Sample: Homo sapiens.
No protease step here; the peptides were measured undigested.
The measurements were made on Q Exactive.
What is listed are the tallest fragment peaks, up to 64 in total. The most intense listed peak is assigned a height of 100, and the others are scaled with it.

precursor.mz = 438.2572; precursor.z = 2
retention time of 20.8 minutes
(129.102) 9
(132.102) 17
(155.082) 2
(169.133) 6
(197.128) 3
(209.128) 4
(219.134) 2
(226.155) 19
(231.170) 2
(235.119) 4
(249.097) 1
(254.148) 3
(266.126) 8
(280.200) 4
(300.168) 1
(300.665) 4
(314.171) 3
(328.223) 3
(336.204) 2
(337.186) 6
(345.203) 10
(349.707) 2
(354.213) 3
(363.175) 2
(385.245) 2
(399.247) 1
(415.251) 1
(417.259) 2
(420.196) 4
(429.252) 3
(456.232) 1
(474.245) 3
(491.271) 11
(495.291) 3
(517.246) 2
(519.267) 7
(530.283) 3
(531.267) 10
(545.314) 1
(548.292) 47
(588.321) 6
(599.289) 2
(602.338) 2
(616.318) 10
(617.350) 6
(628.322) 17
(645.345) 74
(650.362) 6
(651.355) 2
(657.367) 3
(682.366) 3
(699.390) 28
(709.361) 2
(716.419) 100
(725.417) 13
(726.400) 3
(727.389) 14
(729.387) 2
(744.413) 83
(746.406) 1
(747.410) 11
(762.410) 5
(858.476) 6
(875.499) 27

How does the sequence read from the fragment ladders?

Neutral mass 874.500 Da (precursor m/z 438.2572, 2+).

Start at 19.018 (water plus a proton) and follow the y series from the C-terminus:
y1 132.102: +113.084 = L/I
y2 231.170: +99.068 = V
y3 328.223: +97.053 = P
y4 385.245: +57.022 = G
y6 650.362: +265.117 = possibly H + Q
y7 747.410: +97.048 = P
Step from the final y ion to the whole peptide (MH+): 128.10 = K

With a proton (1.007) as the starting point, the b ladder from the N-terminus reads:
b2 226.155: +225.148 = possibly K + P
b4 491.271: +265.116 = possibly H + Q
b5 548.292: +57.021 = G
b6 645.345: +97.053 = P
b7 744.413: +99.068 = V
Taking water and the last b ion from MH+ leaves 113.08 = L/I

From these steps alone: KP[265.116 Da]GPVL. L = Leu or Ile.

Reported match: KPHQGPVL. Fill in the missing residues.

265.116 Da is HQ, whose residues add up to 265.117.
The whole peptide comes to 874.502 Da, against 874.500 measured.

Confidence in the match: high
Fragment ions: 132.102 y1; 155.082 internal-GP; 169.133 internal-PV-CO; 197.128 internal-PV; 209.128 b2-NH3; 226.155 b2; 231.170 y2; 235.119 internal-PH; 254.148 internal-GPV; 266.126 internal-HQ; 314.171 b6-H2O++; 328.223 y3; 345.203 b3-H2O; 363.175 internal-PHQ; 385.245 y4; 420.196 internal-PHQG; 429.252 precursor-H2O++; 474.245 b4-NH3; 491.271 b4; 530.283 b5-H2O; 531.267 b5-NH3; 548.292 b5; 616.318 internal-PHQGPV; 617.350 a6; 628.322 b6-NH3; 645.345 b6; 650.362 y6; 716.419 a7; 726.400 b7-H2O; 727.389 b7-NH3; 744.413 b7; 747.410 y7